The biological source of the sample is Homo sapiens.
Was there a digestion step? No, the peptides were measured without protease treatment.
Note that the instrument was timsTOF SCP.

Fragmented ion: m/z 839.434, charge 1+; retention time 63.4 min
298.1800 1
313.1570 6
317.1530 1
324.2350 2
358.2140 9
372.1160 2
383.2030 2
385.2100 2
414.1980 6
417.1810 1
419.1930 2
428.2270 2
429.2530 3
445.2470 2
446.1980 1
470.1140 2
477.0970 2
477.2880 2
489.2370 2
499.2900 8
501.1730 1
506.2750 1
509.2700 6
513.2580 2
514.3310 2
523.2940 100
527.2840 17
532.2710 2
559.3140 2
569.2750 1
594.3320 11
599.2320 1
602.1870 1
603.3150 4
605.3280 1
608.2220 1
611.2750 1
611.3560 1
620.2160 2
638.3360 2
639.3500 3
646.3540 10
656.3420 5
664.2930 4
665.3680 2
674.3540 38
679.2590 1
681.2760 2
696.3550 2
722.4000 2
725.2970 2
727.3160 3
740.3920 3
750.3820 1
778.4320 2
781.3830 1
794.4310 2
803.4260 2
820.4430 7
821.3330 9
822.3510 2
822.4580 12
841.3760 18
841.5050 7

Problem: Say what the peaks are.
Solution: 313.1570 y2 +FF | 523.2940 y4 +PL | 594.3320 y5 +A | 665.3680 y6 +A | 414.1980 b5 | 527.2840 b6 +L | 674.3540 b7 +F | 509.2700 b6-H2O | 656.3420 b7-H2O | 499.2900 a6 | 646.3540 a7 | 358.2140 int. PLF | 429.2530 int. APLF

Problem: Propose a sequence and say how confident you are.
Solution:
  SSAAPLFF	very high

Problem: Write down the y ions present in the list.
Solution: y2, y4, y5 and y6.

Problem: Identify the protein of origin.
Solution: Transmembrane protein 69 (TMEM69, Q5SWH9), residues 164 to 171.

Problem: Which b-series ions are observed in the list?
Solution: b5, b6 and b7.